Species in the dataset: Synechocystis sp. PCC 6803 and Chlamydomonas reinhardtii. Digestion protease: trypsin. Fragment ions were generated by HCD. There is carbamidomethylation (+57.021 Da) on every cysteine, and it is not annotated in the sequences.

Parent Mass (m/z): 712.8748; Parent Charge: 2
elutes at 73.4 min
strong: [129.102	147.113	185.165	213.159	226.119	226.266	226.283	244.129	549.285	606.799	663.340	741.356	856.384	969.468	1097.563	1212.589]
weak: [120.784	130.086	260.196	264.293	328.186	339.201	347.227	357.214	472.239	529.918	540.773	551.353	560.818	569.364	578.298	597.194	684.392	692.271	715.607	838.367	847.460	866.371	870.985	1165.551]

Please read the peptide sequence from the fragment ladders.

Precursor (2+) at m/z 712.8748: neutral mass 1423.735 Da.

y ladder from the C-terminus, baseline water + proton = 19.018:
y1 147.113: +128.095 = K
y2 260.196: +113.083 = L/I
y3 347.227: +87.031 = S
y5 578.298: +231.071 = a gap that could be A + C(+57.02)
y6 741.356: +163.058 = Y
y7 856.384: +115.028 = D
y8 969.468: +113.084 = L/I
y9 1097.563: +128.095 = K
y10 1212.589: +115.026 = D
Whole peptide (MH+) minus the last y ion: 212.15 = a gap that could be L/I + V

b ladder (N-terminus first), start = proton (1.007):
b2 213.159: +212.152 = a gap that could be L/I + V
b3 328.186: +115.027 = D
b5 569.364: +241.178 = a gap that could be K + L/I
b6 684.392: +115.028 = D
b7 847.460: +163.068 = Y
b(n) 1165.551: +318.091 = an unread stretch
From the final b ion to the full peptide (MH+, water subtracted): 241.18 = a gap that could be K + L/I

So far the sequence reads (212.152 Da)DKLDY(231.071 Da)SLK, with masses in place of the unread parts. L is written for L/I.

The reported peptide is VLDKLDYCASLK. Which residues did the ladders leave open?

The gap of 212.152 is VL, calculated 212.152.
The gap of 231.071 is C(cam)A, calculated 231.068.
Total: 1423.738 Da calculated, 1423.735 Da from the precursor.

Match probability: 0.99
What each peak is: 147.113 is y1, 260.196 is y2, 347.227 is y3, 578.298 is y5, 741.356 is y6, 856.384 is y7, 969.468 is y8, 1097.563 is y9, 549.285 is y9(2+), 1212.589 is y10, 606.799 is y10(2+), 663.340 is y11(2+), 213.159 is b2, 328.186 is b3, 569.364 is b5, 684.392 is b6, 847.460 is b7, 1165.551 is b10, 129.102 is y1-18, 130.086 is y1-17, 838.367 is y7-18, 540.773 is y9-17(2+), 551.353 is b5-18, 185.165 is a2, 244.129 is int DK, 357.214 is int LDK, 472.239 is int DKLD